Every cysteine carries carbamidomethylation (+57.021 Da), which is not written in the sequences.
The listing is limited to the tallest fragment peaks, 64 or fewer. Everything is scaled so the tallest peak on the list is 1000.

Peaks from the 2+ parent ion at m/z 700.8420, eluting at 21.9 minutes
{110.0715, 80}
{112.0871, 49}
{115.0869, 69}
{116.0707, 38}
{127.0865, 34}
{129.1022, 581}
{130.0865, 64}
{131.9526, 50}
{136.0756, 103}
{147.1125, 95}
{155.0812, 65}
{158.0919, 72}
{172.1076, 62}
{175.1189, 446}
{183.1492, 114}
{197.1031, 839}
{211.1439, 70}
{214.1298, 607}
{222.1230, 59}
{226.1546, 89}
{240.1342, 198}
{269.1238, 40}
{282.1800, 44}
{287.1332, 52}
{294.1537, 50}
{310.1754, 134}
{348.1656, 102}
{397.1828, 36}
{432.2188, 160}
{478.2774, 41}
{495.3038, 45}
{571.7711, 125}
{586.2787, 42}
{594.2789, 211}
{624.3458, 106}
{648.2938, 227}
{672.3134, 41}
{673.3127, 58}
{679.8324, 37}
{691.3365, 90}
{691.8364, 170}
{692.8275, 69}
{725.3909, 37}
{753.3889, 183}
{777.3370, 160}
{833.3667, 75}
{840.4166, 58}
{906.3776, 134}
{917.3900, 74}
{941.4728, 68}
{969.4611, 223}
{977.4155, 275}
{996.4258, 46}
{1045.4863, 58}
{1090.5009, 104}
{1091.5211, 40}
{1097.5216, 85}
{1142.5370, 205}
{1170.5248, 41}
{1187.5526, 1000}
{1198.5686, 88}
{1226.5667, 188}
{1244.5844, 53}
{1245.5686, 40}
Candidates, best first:
- GRPLAEESEQER (prob. 0.99)
Modified residues: none
Elemental formula: C56H93N19O23
Theoretical neutral mass: 1399.6692 Da
Error: +0.2 ppm
Cleavages seen: 10 of 11
Precursor neutral mass: 1399.669 Da
Order not shown by the fragments: G1-R2
Matched peaks: 112.0871 is immonium R-17, 158.0919 is y1-17, 175.1189 is y1, 183.1492 is int PL-28, 197.1031 is b2-17, 211.1439 is int PL, 214.1298 is b2, 282.1800 is int PLA, 287.1332 is y2-17, 294.1537 is b3-17, 432.2188 is y3, 478.2774 is b5-17, 495.3038 is b5, 594.2789 is y10^2, 624.3458 is b6, 648.2938 is y5, 691.8364 is parent-18^2, 725.3909 is a7, 753.3889 is b7, 777.3370 is y6, 840.4166 is b8, 906.3776 is y7, 941.4728 is a9, 969.4611 is b9, 977.4155 is y8, 1090.5009 is y9, 1097.5216 is b10, 1170.5248 is y10-17, 1187.5526 is y10, 1198.5686 is a11, 1226.5667 is b11

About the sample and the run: Organism of origin: Homo sapiens. The sample: strain: VCaP; material: prostate cancer cell line. Proteins were proteolysed with trypsin. Instrument = Q Exactive Plus; fragmentation = HCD.